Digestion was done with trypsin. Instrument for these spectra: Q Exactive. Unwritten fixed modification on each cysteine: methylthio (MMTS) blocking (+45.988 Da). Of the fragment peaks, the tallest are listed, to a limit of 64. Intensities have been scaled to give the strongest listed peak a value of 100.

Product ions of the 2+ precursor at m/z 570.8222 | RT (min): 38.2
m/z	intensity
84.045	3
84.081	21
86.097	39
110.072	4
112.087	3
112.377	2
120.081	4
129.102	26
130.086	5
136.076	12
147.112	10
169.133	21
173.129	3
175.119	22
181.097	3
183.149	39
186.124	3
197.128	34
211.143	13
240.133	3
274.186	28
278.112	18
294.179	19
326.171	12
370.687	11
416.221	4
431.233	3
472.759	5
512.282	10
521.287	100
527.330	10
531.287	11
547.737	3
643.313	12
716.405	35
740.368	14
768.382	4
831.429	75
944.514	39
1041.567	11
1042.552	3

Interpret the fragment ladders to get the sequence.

Since the precursor at m/z 570.8222 has charge 2+, its neutral mass is 1139.630 Da.

Reading the y ions from the C-terminus, with water plus a proton (19.018) as the start:
y1 175.119: +156.101 = R
y2 274.186: +99.067 = V
y4 531.287: +257.101 = a gap that may be A + W, or E + Q (this step gives no order)
y6 716.405: +185.118 = a gap that may be G + K (this step gives no order)
y7 831.429: +115.024 = D
y8 944.514: +113.085 = L/I
y9 1041.567: +97.053 = P
Intact peptide (MH+) less the final y ion: 99.07 = V

These steps get as far as VPLD[gap 185.118][gap 257.101]VR, leaving the gaps open. Each L may be isoleucine.

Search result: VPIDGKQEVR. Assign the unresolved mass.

185.118: GK, 185.116 by calculation
257.101: QE, 257.101 by calculation
The whole peptide comes to 1139.630 Da, against 1139.630 measured.

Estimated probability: 0.99
Annotation: 84.045 immonium E-H2O, 84.081 immonium K-NH3, 86.097 immonium L/I, 112.087 immonium R-NH3, 169.133 a2, 175.119 y1, 183.149 int PI-CO, 186.124 int GK, 197.128 b2, 211.143 int PI, 274.186 y2, 326.171 int PID, 416.221 y7^2+, 472.759 y8^2+, 512.282 y9-H2O^2+, 521.287 y9^2+, 531.287 y4, 716.405 y6, 831.429 y7, 944.514 y8, 1041.567 y9